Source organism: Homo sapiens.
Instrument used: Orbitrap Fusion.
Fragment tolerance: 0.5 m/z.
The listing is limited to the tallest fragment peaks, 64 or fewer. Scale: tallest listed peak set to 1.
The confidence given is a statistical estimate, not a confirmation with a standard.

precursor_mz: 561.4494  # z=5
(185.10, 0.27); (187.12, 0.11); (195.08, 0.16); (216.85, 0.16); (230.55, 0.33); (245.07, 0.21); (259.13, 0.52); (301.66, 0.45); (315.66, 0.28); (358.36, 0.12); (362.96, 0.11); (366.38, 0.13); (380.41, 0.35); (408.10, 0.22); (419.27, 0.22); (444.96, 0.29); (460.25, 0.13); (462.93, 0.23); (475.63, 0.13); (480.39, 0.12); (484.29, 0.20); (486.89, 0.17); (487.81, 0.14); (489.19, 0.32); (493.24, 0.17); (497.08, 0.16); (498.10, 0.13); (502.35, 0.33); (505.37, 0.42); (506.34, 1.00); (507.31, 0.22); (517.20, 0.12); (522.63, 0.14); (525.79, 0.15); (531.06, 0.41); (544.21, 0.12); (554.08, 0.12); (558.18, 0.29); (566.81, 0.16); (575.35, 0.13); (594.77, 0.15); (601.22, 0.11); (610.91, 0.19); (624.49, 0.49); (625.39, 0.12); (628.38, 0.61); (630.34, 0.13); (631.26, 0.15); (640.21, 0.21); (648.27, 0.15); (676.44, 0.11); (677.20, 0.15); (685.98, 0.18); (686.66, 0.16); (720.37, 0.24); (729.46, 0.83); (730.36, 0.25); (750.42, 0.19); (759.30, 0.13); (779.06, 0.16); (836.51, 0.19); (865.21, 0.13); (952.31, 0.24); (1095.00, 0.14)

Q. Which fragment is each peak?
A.
185.10  y1
230.55  b4^2+
259.13  b5^2+
315.66  b6^2+
380.41  b7^2+
444.96  b8^2+
460.25  b4
462.93  y7^2+
486.89  y12^3+
489.19  a5 or y4-17
502.35  b9^2+
506.34  y4
507.31  y4 M+1
517.20  b5
566.81  b10^2+
601.22  y15^3+
624.49  b11^2+
628.38  y10^2+
630.34  b6
685.98  y11^2+
729.46  y12^2+
759.30  b7
779.06  y13^2+
836.51  y14^2+

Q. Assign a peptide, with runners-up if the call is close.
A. HQGHGIEEDEDVSDGHHHR[Label:13C(6)15N(4)]DPSHR[Label:13C(6)15N(4)]
Probability: 0.99